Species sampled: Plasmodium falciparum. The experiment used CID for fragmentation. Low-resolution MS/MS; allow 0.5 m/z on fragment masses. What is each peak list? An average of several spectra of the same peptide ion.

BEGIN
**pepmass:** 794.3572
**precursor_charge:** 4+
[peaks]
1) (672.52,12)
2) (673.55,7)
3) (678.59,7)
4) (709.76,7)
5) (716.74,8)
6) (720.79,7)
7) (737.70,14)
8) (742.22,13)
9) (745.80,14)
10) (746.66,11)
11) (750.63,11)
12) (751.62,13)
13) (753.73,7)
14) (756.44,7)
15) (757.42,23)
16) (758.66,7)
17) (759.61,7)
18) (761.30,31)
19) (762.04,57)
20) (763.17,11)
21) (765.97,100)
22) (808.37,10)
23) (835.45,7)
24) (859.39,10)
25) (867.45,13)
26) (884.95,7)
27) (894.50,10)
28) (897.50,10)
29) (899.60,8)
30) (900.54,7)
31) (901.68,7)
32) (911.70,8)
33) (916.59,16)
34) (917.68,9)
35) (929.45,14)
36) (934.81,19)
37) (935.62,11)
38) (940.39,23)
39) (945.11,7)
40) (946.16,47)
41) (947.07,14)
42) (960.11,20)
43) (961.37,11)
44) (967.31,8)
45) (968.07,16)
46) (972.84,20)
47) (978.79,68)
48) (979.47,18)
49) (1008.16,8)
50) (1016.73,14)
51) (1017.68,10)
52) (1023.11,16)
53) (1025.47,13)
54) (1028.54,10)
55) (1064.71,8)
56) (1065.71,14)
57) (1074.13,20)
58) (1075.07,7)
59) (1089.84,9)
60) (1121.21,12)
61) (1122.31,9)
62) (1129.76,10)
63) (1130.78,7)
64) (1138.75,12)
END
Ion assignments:
ion	m/z
y25+++	978.79
y16++	960.11
b18++	1023.11
y15++	916.59
y19++	1138.75
b12++ or y17-H2O+++	672.52
b9	1028.54
y14++	859.39
b8	899.60
Call: IKTENSLLENNSNENKSETDNENS(ph)DKK
Match probability: 65%
Other contenders: IKTENSLLENNSNENKSET(ph)DNENSDKK [20%]; IKTENSLLENNSNENKS(ph)ETDNENSDKK [15%]
The fragments leave the site open.